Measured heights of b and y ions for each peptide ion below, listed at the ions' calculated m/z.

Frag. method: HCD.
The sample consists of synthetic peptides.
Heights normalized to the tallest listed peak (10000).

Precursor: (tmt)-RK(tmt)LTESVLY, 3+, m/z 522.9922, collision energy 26
636.906 ... 10000 <b7²⁺> | 693.448 ... 7700 <b8²⁺> | 182.081 ... 2400 <y1> | 587.371 ... 2200 <b6²⁺> | 295.165 ... 1100 <y2>
543.855 ... 300 <b5²⁺>

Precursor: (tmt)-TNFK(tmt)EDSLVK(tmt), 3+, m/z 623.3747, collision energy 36
597.332 ... 10000 <b6²⁺> | 675.460 ... 5400 <y4> | 376.276 ... 3101 <y1> | 697.390 ... 1899 <b8²⁺> | 746.924 ... 1700 <b9²⁺>
640.848 ... 1600 <b7²⁺> | 769.453 ... 1400 <y9²⁺> | 539.818 ... 1100 <b5²⁺> | 790.487 ... 1000 <y5> | 712.432 ... 900 <y8²⁺>
331.218 ... 800 <b1> | 588.428 ... 700 <y3> | 919.530 ... 700 <y6> | 445.261 ... 600 <b2> | 638.897 ... 600 <y7²⁺>
592.329 ... 500 <b3> | 1193.657 ... 400 <b6> | 1393.773 ... 200 <b8> | 1492.841 ... 200 <b9> | 1280.689 ... 100 <b7>

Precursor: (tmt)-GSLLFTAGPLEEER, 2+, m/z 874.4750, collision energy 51
374.224 ... 10000 <b2> | 487.308 ... 7998 <b3> | 175.119 ... 6001 <y1> | 600.392 ... 5898 <b4> | 287.192 ... 3899 <b1>
304.162 ... 2700 <y2> | 747.460 ... 1700 <b5> | 433.204 ... 700 <y3> | 848.508 ... 600 <b6> | 976.567 ... 300 <b8>
562.247 ... 200 <y4> | 772.384 ... 200 <y6> | 829.405 ... 200 <y7> | 900.442 ... 200 <y8> | 919.545 ... 200 <b7>

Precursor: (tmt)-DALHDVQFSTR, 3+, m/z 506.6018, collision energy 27
391.206 ... 10000 <b5²⁺> | 529.318 ... 3601 <b3> | 333.692 ... 2600 <b4²⁺> | 440.740 ... 2500 <b6²⁺> | 638.326 ... 2400 <y5>
504.769 ... 2200 <b7²⁺> | 510.267 ... 2100 <y4> | 852.421 ... 1700 <y7> | 495.244 ... 1500 <y8²⁺> | 737.394 ... 1400 <y6>
363.199 ... 700 <y3> | 416.234 ... 600 <b2> | 175.119 ... 300 <y1> | 578.303 ... 300 <b8²⁺> | 345.197 ... 200 <b1>
587.304 ... 200 <y10²⁺> | 666.377 ... 200 <b4> | 781.404 ... 200 <b5> | 276.167 ... 100 <y2> | 880.473 ... 100 <b6>

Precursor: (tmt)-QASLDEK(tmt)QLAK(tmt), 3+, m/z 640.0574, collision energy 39
587.882 ... 10000 <y6²⁺> | 358.229 ... 9199 <b1> | 744.409 ... 7300 <b5> | 376.276 ... 6602 <y1> | 447.313 ... 6001 <y2>
780.972 ... 4700 <y10²⁺> | 560.397 ... 3899 <y3> | 429.266 ... 3601 <b2> | 523.360 ... 3401 <y5²⁺> | 679.888 ... 3401 <b8²⁺>
516.298 ... 3101 <b3> | 688.456 ... 2500 <y4> | 615.858 ... 2200 <b7²⁺> | 736.430 ... 2200 <b9²⁺> | 771.948 ... 1801 <b10²⁺>
629.382 ... 1600 <b4> | 645.395 ... 1500 <y7²⁺> | 701.937 ... 900 <y8²⁺> | 1289.783 ... 300 <y7> | 1045.713 ... 200 <y5>

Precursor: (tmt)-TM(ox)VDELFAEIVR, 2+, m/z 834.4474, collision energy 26
175.119 ... 10000 <y1> | 387.271 ... 10000 <y3> | 692.349 ... 10000 <b4> | 976.546 ... 10000 <y8> | 331.218 ... 5000 <b1>
1281.623 ... 5000 <b9>

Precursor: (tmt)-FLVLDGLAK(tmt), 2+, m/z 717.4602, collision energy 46
490.323 ... 10000 <b2> | 377.239 ... 8198 <b1> | 376.276 ... 6602 <y1> | 617.418 ... 6201 <y4> | 589.391 ... 5601 <b3>
817.502 ... 3999 <b5> | 447.313 ... 3601 <y2> | 874.524 ... 2700 <b6> | 845.529 ... 2100 <y6> | 732.445 ... 2000 <y5>
944.598 ... 1600 <y7> | 702.475 ... 1400 <b4> | 987.608 ... 1200 <b7>

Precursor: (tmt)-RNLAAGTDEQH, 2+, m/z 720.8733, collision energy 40
156.077 ... 10000 <y1> | 514.788 ... 7002 <b8²⁺> | 1028.569 ... 4900 <b8> | 579.309 ... 1700 <b9²⁺> | 1157.611 ... 1700 <b9>
1285.670 ... 1000 <b10> | 386.271 ... 800 <b1> | 643.339 ... 800 <b10²⁺> | 500.314 ... 500 <b2> | 684.435 ... 500 <b4>
378.240 ... 300 <b5²⁺> | 528.205 ... 300 <y4> | 755.473 ... 300 <b5> | 812.494 ... 300 <b6> | 284.135 ... 200 <y2>
413.178 ... 200 <y3> | 457.274 ... 200 <b7²⁺>

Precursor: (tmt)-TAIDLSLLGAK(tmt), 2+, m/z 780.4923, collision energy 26
630.366 ... 10000 <b4> | 930.619 ... 7500 <y7> | 504.334 ... 6802 <y3> | 1056.650 ... 4700 <b8> | 376.276 ... 4199 <y1>
617.418 ... 3899 <y4> | 817.534 ... 3899 <y6> | 515.339 ... 3701 <b3> | 743.450 ... 3501 <b5> | 1045.646 ... 3201 <y8>
943.566 ... 2900 <b7> | 402.255 ... 2700 <b2> | 331.218 ... 2600 <b1> | 830.482 ... 2500 <b6> | 730.502 ... 1899 <y5>
1184.709 ... 1899 <b10> | 1229.767 ... 1899 <y10> | 1158.729 ... 1600 <y9> | 447.313 ... 1400 <y2> | 1113.672 ... 1200 <b9>

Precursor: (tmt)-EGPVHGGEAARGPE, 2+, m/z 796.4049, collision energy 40
843.396 ... 10000 <y9> | 1233.597 ... 9399 <y13> | 359.213 ... 8901 <b1> | 612.355 ... 8101 <b4> | 980.454 ... 7900 <y10>
496.754 ... 6499 <b8²⁺> | 416.234 ... 5498 <b2> | 532.272 ... 5098 <b9²⁺> | 600.310 ... 4900 <y6> | 749.414 ... 3899 <b5>
245.113 ... 3601 <y2> | 1176.576 ... 3601 <y12> | 645.841 ... 3501 <b11²⁺> | 490.731 ... 2500 <y10²⁺> | 513.287 ... 2400 <b3>
786.374 ... 2300 <y8> | 432.232 ... 2200 <b7²⁺> | 302.135 ... 2100 <y3> | 992.500 ... 2100 <b8> | 567.791 ... 1700 <b10²⁺>
1079.523 ... 1500 <y11> | 1063.537 ... 1400 <b9> | 1134.574 ... 1400 <b10> | 458.236 ... 1200 <y4> | 529.273 ... 1100 <y5>
617.302 ... 1100 <y13²⁺> | 806.436 ... 1100 <b6> | 863.457 ... 800 <b7> | 729.353 ... 600 <y7> | 674.352 ... 500 <b12²⁺>
722.878 ... 500 <b13²⁺> | 588.791 ... 300 <y12²⁺> | 148.060 ... 100 <y1>

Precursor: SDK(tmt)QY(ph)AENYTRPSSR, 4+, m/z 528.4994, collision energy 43
590.789 ... 10000 <y10²⁺> | 446.236 ... 6001 <y4> | 490.749 ... 5098 <y8²⁺> | 555.270 ... 4299 <y9²⁺> | 175.119 ... 4099 <y1>
560.324 ... 4099 <b3> | 203.066 ... 2800 <b2> | 712.304 ... 2400 <y11²⁺> | 688.383 ... 1300 <b4> | 433.728 ... 1200 <y7²⁺>
280.666 ... 900 <b3²⁺> | 352.196 ... 900 <y6²⁺> | 262.151 ... 800 <y2> | 349.183 ... 700 <y3> | 301.672 ... 600 <y5²⁺>

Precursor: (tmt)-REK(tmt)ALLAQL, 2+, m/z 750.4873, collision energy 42
528.850 ... 10000 <b5²⁺> | 585.392 ... 8101 <b6²⁺> | 620.911 ... 5098 <b7²⁺> | 472.308 ... 4299 <b4²⁺> | 386.271 ... 2700 <b1>
684.940 ... 2300 <b8²⁺> | 1056.693 ... 1500 <b5> | 1169.777 ... 1100 <b6> | 132.102 ... 1000 <y1> | 872.572 ... 1000 <b3>
260.160 ... 800 <y2> | 1240.814 ... 700 <b7> | 985.661 ... 600 <y7> | 943.609 ... 500 <b4> | 331.198 ... 100 <y3>

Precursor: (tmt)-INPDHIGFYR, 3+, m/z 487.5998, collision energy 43
457.297 ... 10000 <b2> | 669.377 ... 8501 <b4> | 542.272 ... 6602 <y4> | 343.254 ... 3999 <b1> | 655.356 ... 3501 <y5>
175.119 ... 3301 <y1> | 403.722 ... 1500 <b5²⁺> | 792.415 ... 1000 <y6> | 338.182 ... 600 <y2> | 485.251 ... 500 <y3>
460.264 ... 300 <b6²⁺> | 554.350 ... 300 <b3> | 806.436 ... 200 <b5> | 1004.495 ... 200 <y8>